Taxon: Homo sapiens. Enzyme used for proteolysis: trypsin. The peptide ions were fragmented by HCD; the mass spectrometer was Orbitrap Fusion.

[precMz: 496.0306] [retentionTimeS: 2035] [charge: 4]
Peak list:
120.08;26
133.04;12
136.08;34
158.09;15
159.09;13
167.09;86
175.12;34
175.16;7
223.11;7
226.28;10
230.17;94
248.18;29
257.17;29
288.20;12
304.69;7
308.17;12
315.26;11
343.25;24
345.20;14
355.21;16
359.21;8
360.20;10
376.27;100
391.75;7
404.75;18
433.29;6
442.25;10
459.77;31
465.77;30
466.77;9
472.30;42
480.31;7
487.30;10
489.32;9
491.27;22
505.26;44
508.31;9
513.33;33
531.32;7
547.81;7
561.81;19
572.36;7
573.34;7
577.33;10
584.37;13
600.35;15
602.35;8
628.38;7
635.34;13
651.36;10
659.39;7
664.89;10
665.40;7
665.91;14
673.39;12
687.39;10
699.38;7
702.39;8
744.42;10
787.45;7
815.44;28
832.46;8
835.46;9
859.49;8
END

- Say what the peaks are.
  376.27 [y1]; 513.33 [y2]; 257.17 [y2++]; 584.37 [y3]; 859.49 [y5]; 343.25 [b1]; 472.30 [b2]; 600.35 [b3]; 687.39 [b4]; 815.44 [b5]; 505.26 [b6++]; 561.81 [b7++]; 635.34 [b8++]; 699.38 [b9++]; 315.26 [a1]; 572.36 [a3]; 659.39 [a4]; 787.45 [a5]; 120.08 [imm. F]; 230.17 [tag ion]

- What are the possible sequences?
  [+229.1629]-IEQSQH[+57.0215]LFQAHK[+229.1629], fairly confident, 90%

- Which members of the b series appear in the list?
  b1, b2, b3, b4, b5, b6, b7, b8 and b9.